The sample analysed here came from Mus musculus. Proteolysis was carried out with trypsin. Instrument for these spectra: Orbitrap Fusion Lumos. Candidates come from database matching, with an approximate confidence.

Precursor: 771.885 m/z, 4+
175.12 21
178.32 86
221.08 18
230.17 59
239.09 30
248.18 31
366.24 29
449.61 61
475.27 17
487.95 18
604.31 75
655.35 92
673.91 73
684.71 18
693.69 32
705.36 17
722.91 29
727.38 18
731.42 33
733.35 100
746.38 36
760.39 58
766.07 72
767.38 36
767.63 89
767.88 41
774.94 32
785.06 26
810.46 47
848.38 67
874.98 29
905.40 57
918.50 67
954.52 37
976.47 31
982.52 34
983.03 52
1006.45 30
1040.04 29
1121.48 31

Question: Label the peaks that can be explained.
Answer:
733.35 → b5
655.35 → y15³⁺
767.63 → precursor-NH3⁴⁺
604.31 → b4
673.91 → y8²⁺
918.50 → y13²⁺
848.38 → b6
449.61 → y8³⁺
230.17 → cleaved tag
905.40 → b7
983.03 → y15²⁺ isotope
810.46 → y11²⁺
767.88 → precursor-NH3⁴⁺ isotope
767.38 → precursor-H2O⁴⁺
746.38 → y18³⁺
982.52 → y15²⁺
731.42 → y9²⁺
774.94 → y10²⁺
693.69 → y16³⁺
1121.48 → b9
1006.45 → b8
722.91 → y9-NH3²⁺
874.98 → y12²⁺
366.24 → y5²⁺
1040.04 → y16²⁺
175.12 → y1
727.38 → y17³⁺
487.95 → y9³⁺
475.27 → b3
705.36 → a5

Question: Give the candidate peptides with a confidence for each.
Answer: [TMT6plex]-ASSEEDGTN[Deamidated]GASEASDEK[TMT6plex]EAAGK[TMT6plex]R, 0.95

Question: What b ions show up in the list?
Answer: b3, b4, b5, b6, b7, b8 and b9.

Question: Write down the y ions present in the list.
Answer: y1, y5, y8, y9, y10, y11, y12, y13, y15, y16, y17 and y18.